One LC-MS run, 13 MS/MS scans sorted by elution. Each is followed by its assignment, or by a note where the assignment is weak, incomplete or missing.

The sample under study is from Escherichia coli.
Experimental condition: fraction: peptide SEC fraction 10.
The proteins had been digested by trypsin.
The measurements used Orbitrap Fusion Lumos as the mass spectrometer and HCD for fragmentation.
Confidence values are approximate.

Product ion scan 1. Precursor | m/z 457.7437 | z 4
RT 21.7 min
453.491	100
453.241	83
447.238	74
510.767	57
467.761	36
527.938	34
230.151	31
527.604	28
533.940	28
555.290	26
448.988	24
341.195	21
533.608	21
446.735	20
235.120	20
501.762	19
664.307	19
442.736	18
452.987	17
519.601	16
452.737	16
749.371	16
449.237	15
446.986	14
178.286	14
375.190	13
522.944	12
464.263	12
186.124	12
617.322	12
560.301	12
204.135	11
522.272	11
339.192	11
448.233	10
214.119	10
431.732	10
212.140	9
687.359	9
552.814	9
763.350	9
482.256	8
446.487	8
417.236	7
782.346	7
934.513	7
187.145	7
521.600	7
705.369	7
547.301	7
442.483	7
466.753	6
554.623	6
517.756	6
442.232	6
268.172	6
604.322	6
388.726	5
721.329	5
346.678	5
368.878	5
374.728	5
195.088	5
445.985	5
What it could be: unidentified

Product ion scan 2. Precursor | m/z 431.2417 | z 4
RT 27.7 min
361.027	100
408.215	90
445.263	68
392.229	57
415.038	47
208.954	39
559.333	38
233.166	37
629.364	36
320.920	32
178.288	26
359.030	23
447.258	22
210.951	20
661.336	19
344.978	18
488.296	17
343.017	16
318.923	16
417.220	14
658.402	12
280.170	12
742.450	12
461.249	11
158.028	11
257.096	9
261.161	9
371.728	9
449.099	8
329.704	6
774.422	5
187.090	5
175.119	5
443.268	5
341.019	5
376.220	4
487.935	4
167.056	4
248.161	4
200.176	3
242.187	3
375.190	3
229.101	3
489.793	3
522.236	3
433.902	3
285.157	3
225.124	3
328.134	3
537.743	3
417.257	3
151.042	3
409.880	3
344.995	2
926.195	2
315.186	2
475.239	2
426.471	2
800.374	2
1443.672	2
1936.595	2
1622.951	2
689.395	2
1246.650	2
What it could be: no confident match

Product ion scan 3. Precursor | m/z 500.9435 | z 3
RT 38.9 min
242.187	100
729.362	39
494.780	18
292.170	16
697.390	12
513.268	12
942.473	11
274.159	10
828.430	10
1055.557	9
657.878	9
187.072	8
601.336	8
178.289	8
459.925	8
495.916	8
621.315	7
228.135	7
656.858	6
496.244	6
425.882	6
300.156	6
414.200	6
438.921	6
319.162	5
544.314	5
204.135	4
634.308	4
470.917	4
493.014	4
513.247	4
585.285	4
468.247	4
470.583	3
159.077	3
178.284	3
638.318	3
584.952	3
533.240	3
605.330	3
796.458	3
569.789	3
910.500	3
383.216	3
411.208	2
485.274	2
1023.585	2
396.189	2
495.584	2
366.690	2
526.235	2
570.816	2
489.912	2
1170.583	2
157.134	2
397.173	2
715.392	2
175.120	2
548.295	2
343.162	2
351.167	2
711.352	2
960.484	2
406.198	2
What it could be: unknown

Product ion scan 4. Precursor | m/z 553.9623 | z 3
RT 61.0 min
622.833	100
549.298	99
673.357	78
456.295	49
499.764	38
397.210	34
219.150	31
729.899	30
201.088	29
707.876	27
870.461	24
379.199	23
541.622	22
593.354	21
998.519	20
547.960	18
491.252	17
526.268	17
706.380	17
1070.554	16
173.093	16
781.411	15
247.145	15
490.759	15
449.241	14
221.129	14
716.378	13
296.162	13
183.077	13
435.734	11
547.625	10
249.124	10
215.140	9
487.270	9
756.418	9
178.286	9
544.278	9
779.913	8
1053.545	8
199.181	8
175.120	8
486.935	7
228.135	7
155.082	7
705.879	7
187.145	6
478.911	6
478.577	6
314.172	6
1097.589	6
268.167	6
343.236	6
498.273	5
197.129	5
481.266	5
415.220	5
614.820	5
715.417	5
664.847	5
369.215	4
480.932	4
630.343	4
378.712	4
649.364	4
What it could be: no reliable match

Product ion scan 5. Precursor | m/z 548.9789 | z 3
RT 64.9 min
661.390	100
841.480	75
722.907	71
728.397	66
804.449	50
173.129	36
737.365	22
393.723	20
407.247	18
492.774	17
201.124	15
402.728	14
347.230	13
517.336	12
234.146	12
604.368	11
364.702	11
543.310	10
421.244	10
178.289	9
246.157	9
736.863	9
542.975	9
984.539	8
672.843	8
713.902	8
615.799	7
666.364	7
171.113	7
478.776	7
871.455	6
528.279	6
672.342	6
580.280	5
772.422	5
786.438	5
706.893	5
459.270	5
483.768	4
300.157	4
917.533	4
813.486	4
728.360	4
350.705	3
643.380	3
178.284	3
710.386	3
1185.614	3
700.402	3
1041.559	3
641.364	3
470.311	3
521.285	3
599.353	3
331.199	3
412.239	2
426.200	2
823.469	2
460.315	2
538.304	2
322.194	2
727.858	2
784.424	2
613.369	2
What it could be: unknown

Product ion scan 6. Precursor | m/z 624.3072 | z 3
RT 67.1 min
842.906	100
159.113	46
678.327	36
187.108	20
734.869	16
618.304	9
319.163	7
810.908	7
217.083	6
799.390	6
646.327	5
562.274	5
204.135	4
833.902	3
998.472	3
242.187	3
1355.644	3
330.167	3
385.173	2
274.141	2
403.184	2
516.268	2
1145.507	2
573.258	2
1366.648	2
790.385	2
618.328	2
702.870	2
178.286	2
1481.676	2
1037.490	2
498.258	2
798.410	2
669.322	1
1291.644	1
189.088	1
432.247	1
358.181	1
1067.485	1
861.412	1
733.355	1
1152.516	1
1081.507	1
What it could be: none found

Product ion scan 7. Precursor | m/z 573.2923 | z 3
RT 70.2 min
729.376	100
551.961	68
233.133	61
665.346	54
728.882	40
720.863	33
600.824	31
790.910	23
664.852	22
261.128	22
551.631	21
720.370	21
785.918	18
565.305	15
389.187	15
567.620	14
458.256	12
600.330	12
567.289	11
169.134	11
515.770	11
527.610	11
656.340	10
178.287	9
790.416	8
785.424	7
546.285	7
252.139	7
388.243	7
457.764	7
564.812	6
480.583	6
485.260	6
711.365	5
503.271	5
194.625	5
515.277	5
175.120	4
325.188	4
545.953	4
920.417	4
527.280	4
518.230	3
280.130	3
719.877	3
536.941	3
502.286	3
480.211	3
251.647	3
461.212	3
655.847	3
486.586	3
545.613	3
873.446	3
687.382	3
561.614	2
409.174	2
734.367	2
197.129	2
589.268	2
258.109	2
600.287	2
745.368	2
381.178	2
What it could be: no peptide assigned

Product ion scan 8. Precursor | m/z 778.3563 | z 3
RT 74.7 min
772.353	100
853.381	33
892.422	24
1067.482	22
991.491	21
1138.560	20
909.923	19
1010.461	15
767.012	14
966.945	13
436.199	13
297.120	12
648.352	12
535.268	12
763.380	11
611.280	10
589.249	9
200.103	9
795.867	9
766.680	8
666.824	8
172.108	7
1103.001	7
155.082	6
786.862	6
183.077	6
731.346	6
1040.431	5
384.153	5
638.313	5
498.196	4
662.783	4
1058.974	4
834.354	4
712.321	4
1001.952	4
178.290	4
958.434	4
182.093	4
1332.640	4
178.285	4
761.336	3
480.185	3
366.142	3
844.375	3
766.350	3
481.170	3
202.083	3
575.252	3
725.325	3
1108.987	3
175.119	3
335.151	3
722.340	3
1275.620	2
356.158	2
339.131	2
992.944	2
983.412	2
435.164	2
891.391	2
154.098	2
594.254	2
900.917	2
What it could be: none found

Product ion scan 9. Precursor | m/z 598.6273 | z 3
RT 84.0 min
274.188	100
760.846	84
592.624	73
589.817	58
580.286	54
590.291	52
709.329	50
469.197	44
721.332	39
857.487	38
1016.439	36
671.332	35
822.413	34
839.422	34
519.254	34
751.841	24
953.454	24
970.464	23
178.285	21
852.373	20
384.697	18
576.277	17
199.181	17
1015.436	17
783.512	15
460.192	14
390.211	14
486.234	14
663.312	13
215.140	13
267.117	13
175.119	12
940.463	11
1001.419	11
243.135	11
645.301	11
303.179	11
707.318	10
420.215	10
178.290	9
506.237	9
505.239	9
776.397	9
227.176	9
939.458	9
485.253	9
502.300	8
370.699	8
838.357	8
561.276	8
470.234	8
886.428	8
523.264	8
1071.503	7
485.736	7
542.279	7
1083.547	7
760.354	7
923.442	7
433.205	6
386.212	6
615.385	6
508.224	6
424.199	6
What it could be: none found

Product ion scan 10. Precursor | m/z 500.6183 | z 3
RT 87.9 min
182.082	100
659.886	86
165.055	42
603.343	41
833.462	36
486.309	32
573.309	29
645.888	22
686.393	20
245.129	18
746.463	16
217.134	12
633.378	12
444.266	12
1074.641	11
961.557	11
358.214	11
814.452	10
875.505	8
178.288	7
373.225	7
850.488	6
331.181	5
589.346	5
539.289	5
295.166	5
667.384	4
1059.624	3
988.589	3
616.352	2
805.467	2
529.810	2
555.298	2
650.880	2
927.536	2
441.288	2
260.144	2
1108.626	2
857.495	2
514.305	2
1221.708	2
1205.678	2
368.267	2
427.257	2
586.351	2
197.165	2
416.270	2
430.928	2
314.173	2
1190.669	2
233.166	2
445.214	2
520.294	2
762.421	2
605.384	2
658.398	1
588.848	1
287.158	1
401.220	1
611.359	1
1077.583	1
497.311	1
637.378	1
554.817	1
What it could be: unidentified

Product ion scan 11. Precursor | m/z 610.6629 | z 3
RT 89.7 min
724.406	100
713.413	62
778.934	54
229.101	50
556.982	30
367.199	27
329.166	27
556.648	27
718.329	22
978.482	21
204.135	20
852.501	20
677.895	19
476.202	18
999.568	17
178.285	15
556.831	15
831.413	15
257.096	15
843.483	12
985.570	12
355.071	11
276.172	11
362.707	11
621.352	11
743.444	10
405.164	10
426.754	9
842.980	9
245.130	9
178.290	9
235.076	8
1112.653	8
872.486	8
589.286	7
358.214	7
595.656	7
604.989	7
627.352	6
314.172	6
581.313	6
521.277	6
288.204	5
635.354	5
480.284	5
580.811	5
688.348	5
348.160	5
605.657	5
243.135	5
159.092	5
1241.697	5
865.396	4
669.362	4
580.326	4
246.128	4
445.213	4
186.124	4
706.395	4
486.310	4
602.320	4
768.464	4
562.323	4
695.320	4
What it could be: none found

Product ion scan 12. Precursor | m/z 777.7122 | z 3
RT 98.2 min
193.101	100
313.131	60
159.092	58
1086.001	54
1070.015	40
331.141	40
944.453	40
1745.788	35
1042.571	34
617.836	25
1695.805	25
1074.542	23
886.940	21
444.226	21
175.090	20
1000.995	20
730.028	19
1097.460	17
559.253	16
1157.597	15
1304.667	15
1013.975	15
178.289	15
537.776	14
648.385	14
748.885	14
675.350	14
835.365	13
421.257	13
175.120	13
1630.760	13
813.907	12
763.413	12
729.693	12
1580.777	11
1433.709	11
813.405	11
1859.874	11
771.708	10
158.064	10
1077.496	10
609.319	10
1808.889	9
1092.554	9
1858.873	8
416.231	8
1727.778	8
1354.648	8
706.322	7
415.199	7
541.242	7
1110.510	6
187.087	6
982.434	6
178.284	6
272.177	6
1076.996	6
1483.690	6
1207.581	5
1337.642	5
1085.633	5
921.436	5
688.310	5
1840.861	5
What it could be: unidentified

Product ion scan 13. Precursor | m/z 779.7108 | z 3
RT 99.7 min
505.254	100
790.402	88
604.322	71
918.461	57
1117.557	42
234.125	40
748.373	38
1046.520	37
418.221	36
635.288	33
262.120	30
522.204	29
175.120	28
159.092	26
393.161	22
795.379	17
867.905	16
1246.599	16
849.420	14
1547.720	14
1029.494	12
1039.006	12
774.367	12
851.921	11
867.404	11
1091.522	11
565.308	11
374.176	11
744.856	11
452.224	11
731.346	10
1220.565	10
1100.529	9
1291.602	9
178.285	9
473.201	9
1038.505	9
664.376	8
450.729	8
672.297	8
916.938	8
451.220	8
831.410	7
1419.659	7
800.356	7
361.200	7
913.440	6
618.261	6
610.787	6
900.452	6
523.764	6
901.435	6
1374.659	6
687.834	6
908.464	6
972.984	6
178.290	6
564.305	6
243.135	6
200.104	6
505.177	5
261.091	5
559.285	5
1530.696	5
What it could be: unidentified